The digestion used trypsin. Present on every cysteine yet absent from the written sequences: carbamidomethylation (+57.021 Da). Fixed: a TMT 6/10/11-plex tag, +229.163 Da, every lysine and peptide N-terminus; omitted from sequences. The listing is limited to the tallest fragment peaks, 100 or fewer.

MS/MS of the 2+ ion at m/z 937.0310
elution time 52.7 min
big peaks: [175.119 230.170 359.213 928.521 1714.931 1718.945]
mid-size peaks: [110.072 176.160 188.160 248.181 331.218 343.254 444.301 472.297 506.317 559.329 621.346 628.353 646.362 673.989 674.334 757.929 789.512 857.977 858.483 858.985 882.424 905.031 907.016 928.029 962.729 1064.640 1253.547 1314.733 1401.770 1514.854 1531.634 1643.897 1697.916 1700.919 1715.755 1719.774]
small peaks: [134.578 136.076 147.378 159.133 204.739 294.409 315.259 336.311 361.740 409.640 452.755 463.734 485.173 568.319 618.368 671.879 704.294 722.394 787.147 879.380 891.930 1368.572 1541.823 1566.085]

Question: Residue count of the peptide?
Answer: It contains 12 residues.

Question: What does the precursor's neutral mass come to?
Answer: First m/z − 1.00728, then × 2: 1872.047 Da.

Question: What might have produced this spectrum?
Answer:
1. ELSSYFQSGLKR, confident

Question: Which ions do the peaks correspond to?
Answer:
y1: 175.119
y5: 789.512
y7: 1064.640
y9: 1314.733
y10: 1401.770
y11: 1514.854
y11++: 757.929
b1: 359.213
b2: 472.297
b3: 559.329
b4: 646.362
b4-H2O: 628.353
a1: 331.218
a2: 444.301
a4: 618.368
prec-H2O++: 928.029
prec-NH3++: 928.521
imm. Y: 136.076
intact tag: 230.170

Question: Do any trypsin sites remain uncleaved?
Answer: 1: after K11.

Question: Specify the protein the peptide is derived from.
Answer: Phycobiliprotein ApcE (apcE, P28035, Synechococcus sp.), residues 42 to 53.

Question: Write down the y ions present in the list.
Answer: y1, y5, y7, y9, y10 and y11.